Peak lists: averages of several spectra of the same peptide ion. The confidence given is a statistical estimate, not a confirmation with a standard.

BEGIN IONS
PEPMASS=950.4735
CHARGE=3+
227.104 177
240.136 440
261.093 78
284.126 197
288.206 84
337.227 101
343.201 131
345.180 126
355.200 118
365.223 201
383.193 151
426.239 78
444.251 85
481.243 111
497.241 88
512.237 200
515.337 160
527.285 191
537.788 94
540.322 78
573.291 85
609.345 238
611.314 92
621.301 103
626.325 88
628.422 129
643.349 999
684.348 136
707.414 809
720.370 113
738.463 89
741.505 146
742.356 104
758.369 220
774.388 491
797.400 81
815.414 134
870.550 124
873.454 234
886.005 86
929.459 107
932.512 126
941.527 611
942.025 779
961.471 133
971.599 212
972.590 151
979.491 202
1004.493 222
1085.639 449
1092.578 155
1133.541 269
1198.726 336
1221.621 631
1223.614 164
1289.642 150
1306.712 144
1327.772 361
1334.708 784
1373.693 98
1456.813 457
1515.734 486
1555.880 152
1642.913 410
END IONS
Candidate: FRTTDVTGTIELPEGVEMVMPGDNIK
How sure: 90%
Close rivals: none in contention
Chemical formula: C123H201N31O42S2 | Intensity explained: 42% | Backbone bonds with an ion: 12 of 25
Assignments: 284.126 int PEG, 383.193 int PEGV, 481.243 b_9-H2O++, 497.241 int PGDNI, 512.237 int PEGVE, 537.788 b_10-H2O++, 611.314 b_11++, 621.301 b_5+, 626.325 y_6-NH3+, 643.349 y_6+, 720.370 b_6+, 758.369 y_14++, 774.388 y_7+, 873.454 y_8+, 979.491 b_9+, 1004.493 y_9+, 1092.578 b_10+, 1133.541 y_10+, 1221.621 b_11+, 1289.642 y_12+, 1306.712 a_12+, 1334.708 b_12+, 1515.734 y_14+

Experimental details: Sample source (organism): Escherichia coli. Which fragmentation method? HCD.